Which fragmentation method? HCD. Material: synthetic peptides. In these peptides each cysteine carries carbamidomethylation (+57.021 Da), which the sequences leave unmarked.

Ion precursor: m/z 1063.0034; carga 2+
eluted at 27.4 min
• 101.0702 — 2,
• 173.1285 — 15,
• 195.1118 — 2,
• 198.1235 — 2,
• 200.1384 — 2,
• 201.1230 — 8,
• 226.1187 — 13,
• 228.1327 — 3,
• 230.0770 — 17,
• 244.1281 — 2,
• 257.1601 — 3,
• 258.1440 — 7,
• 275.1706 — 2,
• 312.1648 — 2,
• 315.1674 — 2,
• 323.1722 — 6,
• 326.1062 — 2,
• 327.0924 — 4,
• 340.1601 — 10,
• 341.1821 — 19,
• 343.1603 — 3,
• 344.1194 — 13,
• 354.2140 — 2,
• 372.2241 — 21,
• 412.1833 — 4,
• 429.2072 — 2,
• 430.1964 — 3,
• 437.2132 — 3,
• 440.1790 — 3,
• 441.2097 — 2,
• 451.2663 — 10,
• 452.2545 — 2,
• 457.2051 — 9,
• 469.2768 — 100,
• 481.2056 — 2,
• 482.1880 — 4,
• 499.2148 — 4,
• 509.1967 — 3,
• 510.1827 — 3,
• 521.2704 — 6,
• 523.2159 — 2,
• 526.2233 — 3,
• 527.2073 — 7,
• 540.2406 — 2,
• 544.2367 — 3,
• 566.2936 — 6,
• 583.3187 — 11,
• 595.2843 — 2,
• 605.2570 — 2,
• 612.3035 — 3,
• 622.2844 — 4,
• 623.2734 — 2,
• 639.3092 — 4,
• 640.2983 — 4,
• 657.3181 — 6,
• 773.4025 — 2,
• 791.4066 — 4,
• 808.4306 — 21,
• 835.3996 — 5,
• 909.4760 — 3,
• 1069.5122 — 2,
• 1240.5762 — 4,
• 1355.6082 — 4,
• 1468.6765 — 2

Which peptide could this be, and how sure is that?
TVNDNLIDGNCTPQNPPQK (0.99)

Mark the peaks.
ion	m/z
immonium Q	101.0702
a2	173.1285
internal PP	195.1118
internal PQ-CO	198.1235
internal NL-CO	200.1384
b2	201.1230
internal PQ	226.1187
internal NL	228.1327
internal ND	230.0770
y2-H2O	257.1601
y2-NH3	258.1440
y2	275.1706
b3	315.1674
internal PPQ	323.1722
internal PQN	340.1601
internal DNL	343.1603
internal NDN	344.1194
y3-H2O	354.2140
y3	372.2241
b4-H2O	412.1833
b4	430.1964
internal PQNP	437.2132
internal TPQN	441.2097
y4-H2O	451.2663
y4-NH3	452.2545
internal NDNL	457.2051
y4	469.2768
b5-H2O	526.2233
b5-NH3	527.2073
b5	544.2367
y5-NH3	566.2936
y5	583.3187
b6-H2O	639.3092
b6-NH3	640.2983
b6	657.3181
y7-NH3	791.4066
y7	808.4306
y8	909.4760
y9	1069.5122
y11	1240.5762
y12	1355.6082
y13	1468.6765